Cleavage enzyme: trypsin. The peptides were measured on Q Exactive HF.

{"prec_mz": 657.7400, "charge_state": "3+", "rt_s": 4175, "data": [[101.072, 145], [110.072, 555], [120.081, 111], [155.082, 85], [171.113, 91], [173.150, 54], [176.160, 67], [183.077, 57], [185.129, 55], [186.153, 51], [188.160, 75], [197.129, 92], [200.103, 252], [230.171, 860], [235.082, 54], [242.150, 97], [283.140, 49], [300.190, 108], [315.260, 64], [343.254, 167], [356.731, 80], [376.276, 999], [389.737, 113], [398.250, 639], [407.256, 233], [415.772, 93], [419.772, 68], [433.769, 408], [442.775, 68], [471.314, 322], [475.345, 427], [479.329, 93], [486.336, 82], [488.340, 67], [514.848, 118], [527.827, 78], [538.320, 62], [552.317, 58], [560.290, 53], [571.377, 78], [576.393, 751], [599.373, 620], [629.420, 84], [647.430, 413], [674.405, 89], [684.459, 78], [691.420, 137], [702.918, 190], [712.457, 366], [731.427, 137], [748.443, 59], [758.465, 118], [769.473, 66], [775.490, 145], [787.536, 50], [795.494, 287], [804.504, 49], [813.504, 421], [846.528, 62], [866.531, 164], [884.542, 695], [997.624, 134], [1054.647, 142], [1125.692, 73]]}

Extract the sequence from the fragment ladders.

The precursor has m/z 657.7400 and charge 3+, which gives a neutral mass of 1970.198 Da.

For the y series, read from the C-terminus and start from water plus a proton (19.018):
y1 376.276: +357.258 = K(+229.16)
y2 475.345: +99.069 = V
y3 576.393: +101.048 = T
y4 647.430: +71.037 = A
y5 775.490: +128.060 = Q
y6 846.528: +71.038 = A
Delta (MH+ - last y): 1124.68 = a stretch that the mass alone does not identify

b series from the N-terminal end, starting value H+ (1.007):
b1 343.254: +342.247 = L/I with the terminal +229.16
b2 471.314: +128.060 = Q
b3 599.373: +128.059 = Q
b4 712.457: +113.084 = L/I
b5 813.504: +101.047 = T
b6 884.542: +71.038 = A
b7 997.624: +113.082 = L/I
b8 1054.647: +57.023 = G
b9 1125.692: +71.045 = A

matched_peptide = [+229.1629]-IQQLTALGAAQATVK[+229.1629]; calculated_mass = 1970.193 Da. The masses do not tell L from I, so that choice is not read from the ladders.

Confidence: firm
Ion assignments:
101.072	imm. Q
171.113	internal-LG
185.129	internal-AL
200.103	internal-AQ
230.171	intact tag
242.150	internal-QL
315.260	a1
343.254	b1
376.276	y1
471.314	b2
475.345	y2
571.377	a3
576.393	y3
599.373	b3
629.420	y4-H2O
647.430	y4
684.459	a4
712.457	b4
758.465	y5-NH3
775.490	y5
795.494	b5-H2O
813.504	b5
846.528	y6
866.531	b6-H2O
884.542	b6
997.624	b7
1054.647	b8
1125.692	b9